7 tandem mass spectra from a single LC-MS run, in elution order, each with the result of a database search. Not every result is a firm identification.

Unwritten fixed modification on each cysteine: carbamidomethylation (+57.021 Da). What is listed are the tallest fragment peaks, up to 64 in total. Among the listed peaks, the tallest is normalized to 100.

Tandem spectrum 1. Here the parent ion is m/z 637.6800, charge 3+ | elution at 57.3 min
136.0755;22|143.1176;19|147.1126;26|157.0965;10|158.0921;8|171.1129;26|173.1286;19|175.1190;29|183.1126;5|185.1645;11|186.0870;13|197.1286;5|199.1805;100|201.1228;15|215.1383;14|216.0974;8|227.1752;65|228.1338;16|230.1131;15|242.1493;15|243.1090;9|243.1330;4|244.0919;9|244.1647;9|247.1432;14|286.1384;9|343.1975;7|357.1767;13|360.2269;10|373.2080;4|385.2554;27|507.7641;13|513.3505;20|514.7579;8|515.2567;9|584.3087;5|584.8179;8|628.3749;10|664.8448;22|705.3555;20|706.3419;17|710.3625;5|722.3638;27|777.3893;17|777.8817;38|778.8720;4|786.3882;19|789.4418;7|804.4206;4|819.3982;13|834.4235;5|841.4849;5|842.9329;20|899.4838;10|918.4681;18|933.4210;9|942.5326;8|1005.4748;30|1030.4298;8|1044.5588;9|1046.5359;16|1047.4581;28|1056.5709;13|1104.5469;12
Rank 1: ILIQDGSQNTNVDKPLR - confident
Residues the ladder does not order: G6-Q8, N11-V12, P15-L16
Peaks accounted for:
136.0755;22 = ?|143.1176;19 = ?|147.1126;26 = ?|157.0965;10 = ?|158.0921;8 = y1-NH3|171.1129;26 = ?|173.1286;19 = ?|175.1190;29 = y1|183.1126;5 = ?|185.1645;11 = ?|186.0870;13 = ?|197.1286;5 = ?|199.1805;100 = a2|201.1228;15 = ?|215.1383;14 = ?|216.0974;8 = internal-SQ|227.1752;65 = b2|228.1338;16 = ?|230.1131;15 = ?|242.1493;15 = internal-IQ|243.1090;9 = internal-QN|243.1330;4 = ?|244.0919;9 = internal-QD|244.1647;9 = ?|247.1432;14 = ?|286.1384;9 = ?|343.1975;7 = internal-VDK|357.1767;13 = internal-IQD|360.2269;10 = ?|373.2080;4 = ?|385.2554;27 = y3|507.7641;13 = ?|513.3505;20 = y4|514.7579;8 = ?|515.2567;9 = ?|584.3087;5 = y10-NH3²⁺|584.8179;8 = ?|628.3749;10 = y5|664.8448;22 = y12²⁺|705.3555;20 = ?|706.3419;17 = ?|710.3625;5 = b7-NH3|722.3638;27 = y13²⁺|777.3893;17 = y14-H2O²⁺|777.8817;38 = y14-NH3²⁺|778.8720;4 = ?|786.3882;19 = y14²⁺|789.4418;7 = ?|804.4206;4 = ?|819.3982;13 = ?|834.4235;5 = y15-NH3²⁺|841.4849;5 = y7|842.9329;20 = y15²⁺|899.4838;10 = y16²⁺|918.4681;18 = ?|933.4210;9 = ?|942.5326;8 = y8|1005.4748;30 = ?|1030.4298;8 = ?|1044.5588;9 = ?|1046.5359;16 = ?|1047.4581;28 = ?|1056.5709;13 = y9|1104.5469;12 = ?

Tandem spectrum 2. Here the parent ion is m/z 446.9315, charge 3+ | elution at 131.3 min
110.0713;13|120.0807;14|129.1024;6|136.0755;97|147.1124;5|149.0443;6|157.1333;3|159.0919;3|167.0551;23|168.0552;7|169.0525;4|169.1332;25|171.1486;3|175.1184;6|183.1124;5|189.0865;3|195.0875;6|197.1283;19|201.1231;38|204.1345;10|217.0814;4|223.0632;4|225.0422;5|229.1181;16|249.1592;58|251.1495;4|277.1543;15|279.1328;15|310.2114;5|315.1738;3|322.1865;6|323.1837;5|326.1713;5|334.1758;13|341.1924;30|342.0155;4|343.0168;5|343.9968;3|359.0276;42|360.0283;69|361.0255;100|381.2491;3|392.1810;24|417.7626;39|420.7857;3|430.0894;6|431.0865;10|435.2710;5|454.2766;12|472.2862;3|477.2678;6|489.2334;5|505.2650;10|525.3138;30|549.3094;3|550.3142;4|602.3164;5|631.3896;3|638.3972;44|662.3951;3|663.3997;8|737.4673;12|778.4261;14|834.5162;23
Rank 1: YIDLPVLAIHGK - confident
Residues the ladder does not order: Y1-I2
Peaks accounted for:
110.0713;13 = Imm-H|120.0807;14 = ?|129.1024;6 = y1-H2O|136.0755;97 = Imm-Y|147.1124;5 = y1|149.0443;6 = ?|157.1333;3 = ?|159.0919;3 = ?|167.0551;23 = ?|168.0552;7 = ?|169.0525;4 = ?|169.1332;25 = internal-PV-CO|171.1486;3 = ?|175.1184;6 = ?|183.1124;5 = ?|189.0865;3 = ?|195.0875;6 = internal-HG|197.1283;19 = internal-PV|201.1231;38 = internal-ID-CO|204.1345;10 = y2|217.0814;4 = ?|223.0632;4 = ?|225.0422;5 = ?|229.1181;16 = internal-ID|249.1592;58 = a2|251.1495;4 = internal-IH|277.1543;15 = b2|279.1328;15 = ?|310.2114;5 = internal-LPV|315.1738;3 = ?|322.1865;6 = internal-AIH|323.1837;5 = y3-H2O|326.1713;5 = internal-DLP|334.1758;13 = ?|341.1924;30 = y3|342.0155;4 = ?|343.0168;5 = ?|343.9968;3 = ?|359.0276;42 = ?|360.0283;69 = ?|361.0255;100 = ?|381.2491;3 = internal-PVLA|392.1810;24 = b3|417.7626;39 = y8²⁺|420.7857;3 = ?|430.0894;6 = ?|431.0865;10 = ?|435.2710;5 = internal-LAIH|454.2766;12 = y4|472.2862;3 = ?|477.2678;6 = a4|489.2334;5 = ?|505.2650;10 = b4|525.3138;30 = y5|549.3094;3 = ?|550.3142;4 = ?|602.3164;5 = b5|631.3896;3 = internal-PVLAIH|638.3972;44 = y6|662.3951;3 = ?|663.3997;8 = ?|737.4673;12 = y7|778.4261;14 = ?|834.5162;23 = y8

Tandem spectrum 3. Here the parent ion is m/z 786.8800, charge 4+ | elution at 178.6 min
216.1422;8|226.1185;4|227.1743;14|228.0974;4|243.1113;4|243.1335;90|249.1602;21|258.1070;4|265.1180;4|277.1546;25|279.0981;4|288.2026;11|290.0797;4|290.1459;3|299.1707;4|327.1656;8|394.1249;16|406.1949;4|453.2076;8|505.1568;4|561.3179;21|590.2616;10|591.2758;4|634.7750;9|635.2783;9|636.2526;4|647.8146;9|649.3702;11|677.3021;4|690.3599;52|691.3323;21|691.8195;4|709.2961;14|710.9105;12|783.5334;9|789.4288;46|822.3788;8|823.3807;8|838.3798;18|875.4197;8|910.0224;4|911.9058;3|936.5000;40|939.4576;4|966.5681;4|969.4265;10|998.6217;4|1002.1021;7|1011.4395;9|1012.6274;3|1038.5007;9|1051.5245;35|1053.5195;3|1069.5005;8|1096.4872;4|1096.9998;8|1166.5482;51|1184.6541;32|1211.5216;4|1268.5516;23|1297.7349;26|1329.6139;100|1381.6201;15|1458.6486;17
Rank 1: (+43.01)-HGIGYTRAEKECKIEYDDFVECLLR - fairly confident
Residues the ladder does not order: H1-I14, C22-L23, L24-R25
Peaks accounted for:
216.1422;8 = ?|226.1185;4 = ?|227.1743;14 = ?|228.0974;4 = ?|243.1113;4 = ?|243.1335;90 = internal-IE|249.1602;21 = ?|258.1070;4 = ?|265.1180;4 = internal-YT|277.1546;25 = ?|279.0981;4 = internal-YD|288.2026;11 = y2|290.0797;4 = internal-EC|290.1459;3 = ?|299.1707;4 = ?|327.1656;8 = ?|394.1249;16 = internal-YDD|406.1949;4 = b7-NH3²⁺|453.2076;8 = ?|505.1568;4 = ?|561.3179;21 = y4|590.2616;10 = ?|591.2758;4 = ?|634.7750;9 = ?|635.2783;9 = ?|636.2526;4 = ?|647.8146;9 = ?|649.3702;11 = ?|677.3021;4 = ?|690.3599;52 = y5|691.3323;21 = ?|691.8195;4 = ?|709.2961;14 = ?|710.9105;12 = ?|783.5334;9 = ?|789.4288;46 = y6|822.3788;8 = ?|823.3807;8 = ?|838.3798;18 = ?|875.4197;8 = ?|910.0224;4 = ?|911.9058;3 = ?|936.5000;40 = y7|939.4576;4 = ?|966.5681;4 = ?|969.4265;10 = ?|998.6217;4 = ?|1002.1021;7 = ?|1011.4395;9 = ?|1012.6274;3 = ?|1038.5007;9 = ?|1051.5245;35 = y8|1053.5195;3 = ?|1069.5005;8 = ?|1096.4872;4 = b18-NH3²⁺|1096.9998;8 = ?|1166.5482;51 = y9|1184.6541;32 = ?|1211.5216;4 = ?|1268.5516;23 = ?|1297.7349;26 = ?|1329.6139;100 = y10|1381.6201;15 = ?|1458.6486;17 = y11
Likely co-fragmented peptide: LLEMNLM(+15.99)HAPQVADAILGNQMFTHYDR (4+), giving 227.1743 b2; 290.1459 y2; 453.2076 y3; 838.3798 y6; 969.4265 y7; 1211.5216 y9; 1268.5516 y10

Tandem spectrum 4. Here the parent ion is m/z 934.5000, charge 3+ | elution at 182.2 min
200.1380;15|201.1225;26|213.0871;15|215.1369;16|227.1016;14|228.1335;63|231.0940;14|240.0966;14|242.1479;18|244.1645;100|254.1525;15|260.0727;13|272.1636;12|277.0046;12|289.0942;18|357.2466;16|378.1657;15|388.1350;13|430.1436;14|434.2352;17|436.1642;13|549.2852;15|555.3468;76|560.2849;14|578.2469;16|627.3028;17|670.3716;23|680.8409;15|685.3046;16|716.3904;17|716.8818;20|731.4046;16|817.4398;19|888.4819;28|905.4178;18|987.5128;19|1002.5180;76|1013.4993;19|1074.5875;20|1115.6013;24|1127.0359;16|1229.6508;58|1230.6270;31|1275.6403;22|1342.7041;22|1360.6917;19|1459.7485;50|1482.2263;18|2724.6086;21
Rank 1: LVGPHLGLETGN(+0.98)GGGVINLNAFDPTLPK - fairly confident
Residues the ladder does not order: L1-G11, N12-G15, P24-T25, P27-K28
Peaks accounted for:
200.1380;15 = internal-IN-CO|201.1225;26 = ?|213.0871;15 = internal-DP|215.1369;16 = internal-TL|227.1016;14 = ?|228.1335;63 = internal-IN|231.0940;14 = internal-ET|240.0966;14 = ?|242.1479;18 = ?|244.1645;100 = y2|254.1525;15 = ?|260.0727;13 = ?|272.1636;12 = ?|277.0046;12 = ?|289.0942;18 = ?|357.2466;16 = y3|378.1657;15 = ?|388.1350;13 = ?|430.1436;14 = ?|434.2352;17 = ?|436.1642;13 = ?|549.2852;15 = ?|555.3468;76 = y5|560.2849;14 = ?|578.2469;16 = ?|627.3028;17 = ?|670.3716;23 = y6|680.8409;15 = b15²⁺|685.3046;16 = ?|716.3904;17 = ?|716.8818;20 = ?|731.4046;16 = ?|817.4398;19 = y7|888.4819;28 = y8|905.4178;18 = ?|987.5128;19 = ?|1002.5180;76 = y9|1013.4993;19 = ?|1074.5875;20 = b11|1115.6013;24 = y10|1127.0359;16 = ?|1229.6508;58 = y11|1230.6270;31 = ?|1275.6403;22 = ?|1342.7041;22 = ?|1360.6917;19 = b15|1459.7485;50 = b16|1482.2263;18 = ?|2724.6086;21 = ?

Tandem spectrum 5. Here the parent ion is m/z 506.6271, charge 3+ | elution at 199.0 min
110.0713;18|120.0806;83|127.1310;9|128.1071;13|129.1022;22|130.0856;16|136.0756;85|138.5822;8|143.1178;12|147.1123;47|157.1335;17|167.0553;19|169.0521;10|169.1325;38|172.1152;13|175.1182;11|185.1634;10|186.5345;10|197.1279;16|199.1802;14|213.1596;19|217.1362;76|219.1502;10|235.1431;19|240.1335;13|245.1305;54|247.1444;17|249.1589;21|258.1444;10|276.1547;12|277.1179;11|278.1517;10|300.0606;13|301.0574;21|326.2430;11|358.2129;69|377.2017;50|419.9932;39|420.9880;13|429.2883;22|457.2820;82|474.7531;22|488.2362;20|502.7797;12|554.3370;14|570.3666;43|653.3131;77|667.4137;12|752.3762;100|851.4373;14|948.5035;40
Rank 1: MILVLPVVFETEK - confident
Residues the ladder does not order: M1-I2, F9-E10
Peaks accounted for:
110.0713;18 = ?|120.0806;83 = Imm-F|127.1310;9 = ?|128.1071;13 = ?|129.1022;22 = y1-H2O|130.0856;16 = y1-NH3|136.0756;85 = ?|138.5822;8 = y2²⁺|143.1178;12 = ?|147.1123;47 = y1|157.1335;17 = ?|167.0553;19 = ?|169.0521;10 = ?|169.1325;38 = internal-PV-CO|172.1152;13 = ?|175.1182;11 = ?|185.1634;10 = internal-LV-CO|186.5345;10 = ?|197.1279;16 = internal-PV|199.1802;14 = ?|213.1596;19 = internal-LV|217.1362;76 = a2|219.1502;10 = internal-VF-CO|235.1431;19 = ?|240.1335;13 = ?|245.1305;54 = b2|247.1444;17 = internal-VF|249.1589;21 = ?|258.1444;10 = y2-H2O|276.1547;12 = y2|277.1179;11 = internal-FE|278.1517;10 = ?|300.0606;13 = ?|301.0574;21 = ?|326.2430;11 = internal-ILV|358.2129;69 = b3|377.2017;50 = y3|419.9932;39 = ?|420.9880;13 = ?|429.2883;22 = a4|457.2820;82 = b4|474.7531;22 = y8²⁺|488.2362;20 = y4-H2O|502.7797;12 = ?|554.3370;14 = ?|570.3666;43 = b5|653.3131;77 = y5|667.4137;12 = b6|752.3762;100 = y6|851.4373;14 = y7|948.5035;40 = y8

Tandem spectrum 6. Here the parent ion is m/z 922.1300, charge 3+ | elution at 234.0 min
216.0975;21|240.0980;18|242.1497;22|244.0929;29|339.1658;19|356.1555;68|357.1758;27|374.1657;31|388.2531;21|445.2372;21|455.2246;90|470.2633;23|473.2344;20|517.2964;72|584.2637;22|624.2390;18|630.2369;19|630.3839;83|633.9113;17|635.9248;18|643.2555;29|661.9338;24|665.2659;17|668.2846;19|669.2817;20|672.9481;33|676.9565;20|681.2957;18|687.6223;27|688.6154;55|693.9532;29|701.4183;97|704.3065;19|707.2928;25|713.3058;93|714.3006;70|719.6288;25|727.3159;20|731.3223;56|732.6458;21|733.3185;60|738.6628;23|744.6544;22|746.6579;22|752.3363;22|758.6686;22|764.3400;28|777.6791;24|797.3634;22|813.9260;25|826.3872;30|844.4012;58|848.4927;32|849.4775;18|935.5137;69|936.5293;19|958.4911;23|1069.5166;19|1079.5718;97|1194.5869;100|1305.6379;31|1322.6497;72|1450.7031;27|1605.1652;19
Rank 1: SANTVEEIIENLQQDGSSFALEQLK via the M+1 peak - fairly confident
Residues the ladder does not order: S1-T4, I9-L12, G16-S17, Q23-K25
Peaks accounted for:
216.0975;21 = internal-NT|240.0980;18 = ?|242.1497;22 = internal-LQ|244.0929;29 = internal-EN|339.1658;19 = internal-IEN-H2O|356.1555;68 = b4-H2O|357.1758;27 = internal-IEN|374.1657;31 = b4|388.2531;21 = y3|445.2372;21 = a5|455.2246;90 = b5-H2O|470.2633;23 = ?|473.2344;20 = b5|517.2964;72 = y4|584.2637;22 = b6-H2O|624.2390;18 = ?|630.2369;19 = ?|630.3839;83 = y5|633.9113;17 = ?|635.9248;18 = ?|643.2555;29 = ?|661.9338;24 = ?|665.2659;17 = ?|668.2846;19 = ?|669.2817;20 = ?|672.9481;33 = ?|676.9565;20 = ?|681.2957;18 = ?|687.6223;27 = ?|688.6154;55 = ?|693.9532;29 = ?|701.4183;97 = y6|704.3065;19 = ?|707.2928;25 = ?|713.3058;93 = b7-H2O|714.3006;70 = b7-NH3|719.6288;25 = ?|727.3159;20 = ?|731.3223;56 = b7|732.6458;21 = ?|733.3185;60 = ?|738.6628;23 = ?|744.6544;22 = ?|746.6579;22 = ?|752.3363;22 = ?|758.6686;22 = ?|764.3400;28 = ?|777.6791;24 = ?|797.3634;22 = ?|813.9260;25 = ?|826.3872;30 = b8-H2O|844.4012;58 = b8|848.4927;32 = y7|849.4775;18 = ?|935.5137;69 = y8|936.5293;19 = ?|958.4911;23 = ?|1069.5166;19 = b10-NH3|1079.5718;97 = y10|1194.5869;100 = y11|1305.6379;31 = y12-NH3|1322.6497;72 = y12|1450.7031;27 = y13|1605.1652;19 = ?

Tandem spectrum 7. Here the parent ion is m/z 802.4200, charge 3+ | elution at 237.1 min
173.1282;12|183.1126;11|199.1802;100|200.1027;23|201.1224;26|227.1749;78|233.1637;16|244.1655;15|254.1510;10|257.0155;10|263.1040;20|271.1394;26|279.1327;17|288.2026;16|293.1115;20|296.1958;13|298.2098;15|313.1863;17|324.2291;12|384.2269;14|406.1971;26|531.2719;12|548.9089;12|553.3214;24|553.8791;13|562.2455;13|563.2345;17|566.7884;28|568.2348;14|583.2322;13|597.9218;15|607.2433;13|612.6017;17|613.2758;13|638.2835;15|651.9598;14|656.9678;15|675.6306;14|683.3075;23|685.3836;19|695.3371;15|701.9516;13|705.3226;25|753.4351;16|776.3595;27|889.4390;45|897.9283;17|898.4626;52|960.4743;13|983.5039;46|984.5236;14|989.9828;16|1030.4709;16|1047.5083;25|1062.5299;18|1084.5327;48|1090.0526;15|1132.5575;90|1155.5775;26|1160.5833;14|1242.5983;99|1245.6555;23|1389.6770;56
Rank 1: ILAQALYELFSATDDSLHQLR via the M+1 peak - leaning / ILAQ(+0.98)ALYELFSATDDSLHQLR - doubtful
Peaks accounted for under the best match:
173.1282;12 = internal-SL-CO|183.1126;11 = internal-SL-H2O|199.1802;100 = a2|200.1027;23 = internal-AQ|201.1224;26 = internal-SL|227.1749;78 = b2|233.1637;16 = ?|244.1655;15 = ?|254.1510;10 = ?|257.0155;10 = ?|263.1040;20 = ?|271.1394;26 = internal-AQA|279.1327;17 = ?|288.2026;16 = y2|293.1115;20 = internal-YE|296.1958;13 = ?|298.2098;15 = b3|313.1863;17 = internal-LAQ|324.2291;12 = ?|384.2269;14 = ?|406.1971;26 = internal-LYE|531.2719;12 = ?|548.9089;12 = ?|553.3214;24 = y4|553.8791;13 = ?|562.2455;13 = ?|563.2345;17 = ?|566.7884;28 = ?|568.2348;14 = ?|583.2322;13 = ?|597.9218;15 = ?|607.2433;13 = ?|612.6017;17 = ?|613.2758;13 = ?|638.2835;15 = ?|651.9598;14 = ?|656.9678;15 = ?|675.6306;14 = ?|683.3075;23 = ?|685.3836;19 = ?|695.3371;15 = y12²⁺|701.9516;13 = ?|705.3226;25 = ?|753.4351;16 = y6|776.3595;27 = ?|889.4390;45 = y15-NH3²⁺|897.9283;17 = y15²⁺|898.4626;52 = ?|960.4743;13 = ?|983.5039;46 = y8|984.5236;14 = ?|989.9828;16 = y17²⁺|1030.4709;16 = ?|1047.5083;25 = ?|1062.5299;18 = ?|1084.5327;48 = y9|1090.0526;15 = ?|1132.5575;90 = ?|1155.5775;26 = y10|1160.5833;14 = ?|1242.5983;99 = y11|1245.6555;23 = ?|1389.6770;56 = y12

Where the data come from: Source species: Homo sapiens. Recorded for this sample: material: cultured cells; medium: RPMI 1640 with 10% fetal calf serum. For these spectra the fragmentation method was HCD.